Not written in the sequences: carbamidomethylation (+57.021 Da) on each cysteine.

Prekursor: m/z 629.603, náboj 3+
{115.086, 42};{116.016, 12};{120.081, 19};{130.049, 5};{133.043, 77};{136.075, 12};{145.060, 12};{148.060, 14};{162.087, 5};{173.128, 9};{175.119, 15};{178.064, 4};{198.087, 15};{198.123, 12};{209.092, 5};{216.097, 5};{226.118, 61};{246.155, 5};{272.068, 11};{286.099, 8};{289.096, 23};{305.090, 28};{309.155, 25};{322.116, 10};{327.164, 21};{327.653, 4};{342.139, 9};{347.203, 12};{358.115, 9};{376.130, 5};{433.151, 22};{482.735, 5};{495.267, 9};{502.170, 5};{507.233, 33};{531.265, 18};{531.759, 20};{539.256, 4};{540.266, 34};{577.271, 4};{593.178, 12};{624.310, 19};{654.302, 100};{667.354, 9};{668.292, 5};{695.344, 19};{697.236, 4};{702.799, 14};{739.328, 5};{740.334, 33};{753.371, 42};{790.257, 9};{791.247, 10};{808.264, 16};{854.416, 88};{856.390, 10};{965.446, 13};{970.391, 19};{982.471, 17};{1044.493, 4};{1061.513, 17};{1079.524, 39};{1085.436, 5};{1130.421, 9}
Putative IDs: {"SGCQCSQPQTVFCTAR": "99%"}
PTMs: only the fixed ones; Molecular formula: C74H119N25O27S3; Calculated mass: 1885.7869 Da; From protein: Vasorin (VASN, Q6EMK4); Position in protein: 26-41; Neutral mass: 1885.787 Da; Stretches of unproven order: S1-G2, S6-Q7
Peak identities:
y1 +R	175.119
y2 +A	246.155
y3 +T	347.203
y4 +C	507.233
y5 +F	654.302
y5^2	327.653
y6 +V	753.371
y7 +T	854.416
y8 +Q	982.471
y9 +P	1079.524
y9^2	540.266
b2 +SG	145.060
b3 +C	305.090
b4 +Q	433.151
b5 +C	593.178
b7 +SQ	808.264
y8-17	965.446
y8-18^2	482.735
y9-18	1061.513
y9-18^2	531.265
y9-17^2	531.759
b7-18	790.257
b7-17	791.247
internal SQ-18	198.087
internal QP-28	198.123
internal SQ	216.097
internal QP	226.118
internal CQ	289.096
internal PQT-18	309.155
internal PQT	327.164
internal QCS-18	358.115
internal QCS	376.130
imm F	120.081
imm C(cam)	133.043

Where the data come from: The biological material was derived from Homo sapiens. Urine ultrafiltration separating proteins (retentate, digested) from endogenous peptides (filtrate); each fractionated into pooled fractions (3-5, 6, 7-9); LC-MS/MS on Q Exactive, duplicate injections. The data were collected using HCD fragmentation.